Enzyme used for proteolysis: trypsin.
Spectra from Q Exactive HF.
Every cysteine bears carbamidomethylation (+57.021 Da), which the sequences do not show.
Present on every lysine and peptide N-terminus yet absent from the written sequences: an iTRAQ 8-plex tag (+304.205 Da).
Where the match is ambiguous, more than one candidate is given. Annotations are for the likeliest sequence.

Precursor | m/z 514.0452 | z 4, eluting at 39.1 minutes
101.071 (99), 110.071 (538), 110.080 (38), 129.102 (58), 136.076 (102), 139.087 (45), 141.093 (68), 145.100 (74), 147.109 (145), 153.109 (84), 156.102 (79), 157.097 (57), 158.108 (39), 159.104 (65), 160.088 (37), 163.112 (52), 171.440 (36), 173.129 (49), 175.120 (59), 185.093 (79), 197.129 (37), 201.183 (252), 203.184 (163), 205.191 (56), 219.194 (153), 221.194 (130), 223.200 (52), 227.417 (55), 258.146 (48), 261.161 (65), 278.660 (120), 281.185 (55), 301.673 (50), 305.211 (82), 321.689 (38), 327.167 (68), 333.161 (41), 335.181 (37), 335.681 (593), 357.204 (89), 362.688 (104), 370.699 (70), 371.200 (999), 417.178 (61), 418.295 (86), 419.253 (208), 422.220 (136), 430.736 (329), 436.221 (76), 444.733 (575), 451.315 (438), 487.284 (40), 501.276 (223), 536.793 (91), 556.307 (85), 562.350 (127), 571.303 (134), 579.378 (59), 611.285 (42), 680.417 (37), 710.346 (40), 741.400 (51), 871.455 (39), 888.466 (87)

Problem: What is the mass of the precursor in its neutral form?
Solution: Evaluating 4 × (m/z − 1.00728) gives 2052.152 Da.

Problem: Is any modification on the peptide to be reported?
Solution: Nope.

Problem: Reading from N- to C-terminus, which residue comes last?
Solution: Lysine, K.

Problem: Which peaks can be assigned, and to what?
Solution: 451.315 is y1; 579.378 is y2; 680.417 is y3; 419.253 is b1; 556.307 is b2; 278.660 is b2 2+; 335.681 is b3 2+; 741.400 is b4; 371.200 is b4 2+; 888.466 is b5; 444.733 is b5 2+; 501.276 is b6 2+; 536.793 is b7 2+; 562.350 is y2-NH3; 327.167 is b3-NH3 2+; 362.688 is b4-NH3 2+; 436.221 is b5-NH3 2+; 571.303 is b8-H2O 2+; 261.161 is int. FL; 101.071 is immonium Q; 110.071 is immonium H; 305.211 is intact tag

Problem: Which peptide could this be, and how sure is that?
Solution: NHNAFLASLTTQK 99%

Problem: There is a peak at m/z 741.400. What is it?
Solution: The ion at m/z 741.400 is b4, corresponding to the first 4 residues (NHNA), charge 1+.

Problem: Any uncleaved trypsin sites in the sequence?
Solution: No site was missed.

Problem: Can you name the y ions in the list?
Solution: y1, y2 and y3.